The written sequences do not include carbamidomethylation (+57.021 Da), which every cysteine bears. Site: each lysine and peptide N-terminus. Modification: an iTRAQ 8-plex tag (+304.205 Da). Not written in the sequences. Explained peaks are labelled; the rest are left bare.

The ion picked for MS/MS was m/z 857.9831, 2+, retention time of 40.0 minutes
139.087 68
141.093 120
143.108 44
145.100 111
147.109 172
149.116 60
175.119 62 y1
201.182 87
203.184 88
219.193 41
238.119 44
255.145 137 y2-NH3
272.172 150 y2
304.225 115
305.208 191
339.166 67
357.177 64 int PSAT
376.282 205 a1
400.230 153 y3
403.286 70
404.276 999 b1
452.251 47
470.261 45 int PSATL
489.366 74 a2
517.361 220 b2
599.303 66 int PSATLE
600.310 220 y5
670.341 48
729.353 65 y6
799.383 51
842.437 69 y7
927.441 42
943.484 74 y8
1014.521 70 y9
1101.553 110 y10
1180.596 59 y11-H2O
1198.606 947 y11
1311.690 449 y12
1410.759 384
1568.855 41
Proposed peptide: VLPSATLEAEQPR [secure]
Modified residues: only the fixed ones
Molecular formula: C68[13C]7H127N20[15N]O24
Calculated monoisotopic mass: 1713.9568 Da
Error: -3.0 ppm
Explained intensity: 69%
Bonds covered: 11 of 12
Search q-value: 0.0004
Measured neutral mass: 1713.952 Da
Order taken from the database: A9-E10

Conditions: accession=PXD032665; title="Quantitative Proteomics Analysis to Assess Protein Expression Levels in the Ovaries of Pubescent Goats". The sample was obtained from Capra hircus. Conditions of this sample: strain: Anhui white goat; material: ovary; itraq mix: prepubertal and pubertal ovaries. Proteolysis was carried out with trypsin. These spectra were measured on Q Exactive HF.